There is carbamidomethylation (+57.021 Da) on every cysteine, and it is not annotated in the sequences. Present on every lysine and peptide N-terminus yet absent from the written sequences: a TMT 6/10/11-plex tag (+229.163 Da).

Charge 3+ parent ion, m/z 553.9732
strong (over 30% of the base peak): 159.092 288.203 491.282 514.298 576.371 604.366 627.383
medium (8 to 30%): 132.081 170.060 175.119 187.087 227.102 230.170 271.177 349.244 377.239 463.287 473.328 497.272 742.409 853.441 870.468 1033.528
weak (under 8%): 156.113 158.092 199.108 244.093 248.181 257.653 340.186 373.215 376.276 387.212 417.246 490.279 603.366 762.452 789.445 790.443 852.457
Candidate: FNLWQDLPEIR (prob. 0.99)
Formula: C75[13C]4H119N18[15N]O20
Mass error: -0.3 ppm
Matched intensity: 90%
Backbone bonds with an ion: 10 of 10
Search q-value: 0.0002
Species: Homo sapiens
Precursor neutral mass: 1658.898 Da
Peaks accounted for:
158.092	y1-NH3
159.092	imm. W
175.119	y1
199.108	int(PE-CO)
227.102	int(PE)
230.170	intact tag
244.093	int(QD)
257.653	y4(2+)
271.177	y2-NH3
288.203	y2
340.186	int(LPE)
349.244	a1
377.239	b1
417.246	y3
463.287	a2
491.282	b2
497.272	y4-NH3
514.298	y4
576.371	a3
604.366	b3
627.383	y5
742.409	y6
762.452	a4
790.443	b4
852.457	y7-H2O
853.441	y7-NH3
870.468	y7
1033.528	b6

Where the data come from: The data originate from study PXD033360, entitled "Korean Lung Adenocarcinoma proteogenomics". The sample originates from Homo sapiens. Sample conditions: material: lung tissue; clinical group: never-smoker lung adenocarcinoma without EGFR or ALK alteration; extract: tryptic peptides, high-pH reversed-phase fraction, global proteome; fraction: 16. Proteins were digested with trypsin. The mass spectrometer used was Q Exactive, with HCD as the fragmentation method.